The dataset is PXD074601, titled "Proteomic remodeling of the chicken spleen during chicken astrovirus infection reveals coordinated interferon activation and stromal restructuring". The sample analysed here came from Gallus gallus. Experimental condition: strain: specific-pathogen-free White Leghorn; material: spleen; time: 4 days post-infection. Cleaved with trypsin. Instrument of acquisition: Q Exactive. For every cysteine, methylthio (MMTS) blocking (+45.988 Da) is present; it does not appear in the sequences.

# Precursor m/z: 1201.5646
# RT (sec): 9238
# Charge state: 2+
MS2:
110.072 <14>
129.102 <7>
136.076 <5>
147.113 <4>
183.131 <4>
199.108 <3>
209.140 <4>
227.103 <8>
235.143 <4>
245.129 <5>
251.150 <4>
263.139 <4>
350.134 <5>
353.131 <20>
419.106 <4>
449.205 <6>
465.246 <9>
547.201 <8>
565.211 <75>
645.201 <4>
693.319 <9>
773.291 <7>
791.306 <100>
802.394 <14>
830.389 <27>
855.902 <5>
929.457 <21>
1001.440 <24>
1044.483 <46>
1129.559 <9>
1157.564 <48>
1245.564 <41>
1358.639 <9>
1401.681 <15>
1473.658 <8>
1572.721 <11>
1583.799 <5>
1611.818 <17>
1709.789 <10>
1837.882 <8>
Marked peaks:
| m/z | ion |
|---|---|
| 147.113 | y1 +K |
| 353.131 | y3 +GC |
| 565.211 | y5 +PD |
| 791.306 | y7 +PE |
| 1001.440 | y9 +PI |
| 1245.564 | y11 +PF |
| 1358.639 | y12 +I |
| 1473.658 | y13 +D |
| 1572.721 | y14 +V |
| 1709.789 | y15 +H |
| 263.139 | b2 +VY |
| 449.205 | b4 +GE |
| 693.319 | b6 +ML |
| 830.389 | b7 +H |
| 929.457 | b8 +V |
| 1044.483 | b9 +D |
| 1157.564 | b10 +I |
| 1401.681 | b12 +PF |
| 1611.818 | b14 +PI |
| 129.102 | y1-H2O |
| 547.201 | y5-H2O |
| 773.291 | y7-H2O |
| 245.129 | b2-H2O |
| 235.143 | a2 |
| 802.394 | a7 |
| 199.108 | int. PE-CO |
| 227.103 | int. PE |
| 251.150 | int. LH |
| 350.134 | int. YGE |
| 419.106 | int. PDGC |
| 465.246 | int. LHVD |
| 645.201 | int. PEPDGC |
| 110.072 | Imm-H |
| 136.076 | Imm-Y |
Call: VYGEMLHVDIPFPIPEPDGCK, probability 0.99
PTMs: only the fixed ones
Elemental formula: C109H164N24O31S3
Error: -0.4 ppm
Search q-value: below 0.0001
Source protein: NPC intracellular cholesterol transporter 2 (NPC2, Q5ZJS7)
Residues: 73-93